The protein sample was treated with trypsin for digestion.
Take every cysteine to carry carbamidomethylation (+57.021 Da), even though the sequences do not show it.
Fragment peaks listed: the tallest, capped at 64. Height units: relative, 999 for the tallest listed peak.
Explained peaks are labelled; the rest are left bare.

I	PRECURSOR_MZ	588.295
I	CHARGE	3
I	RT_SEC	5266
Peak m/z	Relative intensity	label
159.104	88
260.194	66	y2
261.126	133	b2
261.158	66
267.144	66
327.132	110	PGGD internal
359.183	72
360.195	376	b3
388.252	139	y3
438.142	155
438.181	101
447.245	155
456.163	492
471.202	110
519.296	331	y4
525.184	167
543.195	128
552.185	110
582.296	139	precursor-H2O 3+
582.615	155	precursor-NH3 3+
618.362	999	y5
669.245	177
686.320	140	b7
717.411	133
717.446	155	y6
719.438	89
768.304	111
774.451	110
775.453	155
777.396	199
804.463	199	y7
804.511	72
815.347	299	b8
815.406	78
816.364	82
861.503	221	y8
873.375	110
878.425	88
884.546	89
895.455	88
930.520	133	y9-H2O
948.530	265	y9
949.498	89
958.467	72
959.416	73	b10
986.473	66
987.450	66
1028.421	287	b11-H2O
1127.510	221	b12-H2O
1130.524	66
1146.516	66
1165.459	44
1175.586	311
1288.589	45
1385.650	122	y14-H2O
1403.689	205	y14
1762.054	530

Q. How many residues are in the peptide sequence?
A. Its length is 17 residues.

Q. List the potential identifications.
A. IM(+15.99)VPGGDESGSVVMQLK (very strong, 99%)

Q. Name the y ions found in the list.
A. y2, y3, y4, y5, y6, y7, y8, y9 and y14.

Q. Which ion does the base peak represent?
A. That's y5 at m/z 618.362, in other words the last 5 residues (VMQLK), charge 1+.

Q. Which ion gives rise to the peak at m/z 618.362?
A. Ion y5 is the peak at m/z 618.362: the last 5 residues (VMQLK), charge 1+.